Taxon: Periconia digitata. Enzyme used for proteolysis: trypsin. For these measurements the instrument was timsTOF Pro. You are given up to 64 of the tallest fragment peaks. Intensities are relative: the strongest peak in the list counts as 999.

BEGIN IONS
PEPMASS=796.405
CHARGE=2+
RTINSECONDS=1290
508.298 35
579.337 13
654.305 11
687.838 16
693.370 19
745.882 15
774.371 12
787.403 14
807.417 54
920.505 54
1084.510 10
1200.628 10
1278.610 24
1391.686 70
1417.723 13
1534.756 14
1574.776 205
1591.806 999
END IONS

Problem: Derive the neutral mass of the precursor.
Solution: Multiplying (m/z − 1.00728) by 2 gives a neutral mass of 1590.795 Da.

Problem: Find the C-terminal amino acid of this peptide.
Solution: It is arginine (R).

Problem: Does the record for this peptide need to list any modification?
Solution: The answer is no.

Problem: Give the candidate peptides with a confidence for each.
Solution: TVLDNELNNAPVHR
Probability: 99%
Could also be: n/a

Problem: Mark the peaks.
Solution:
* 508.298 = y4
* 579.337 = y5
* 654.305 = b6-18
* 687.838 = y12-17^2
* 693.370 = y6
* 745.882 = y13^2
* 787.403 = precursor-18^2
* 807.417 = y7
* 920.505 = y8
* 1084.510 = b10
* 1278.610 = y11
* 1391.686 = y12
* 1417.723 = b13
* 1591.806 = precursor

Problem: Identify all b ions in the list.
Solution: b10 and b13.

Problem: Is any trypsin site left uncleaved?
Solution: No missed cleavages.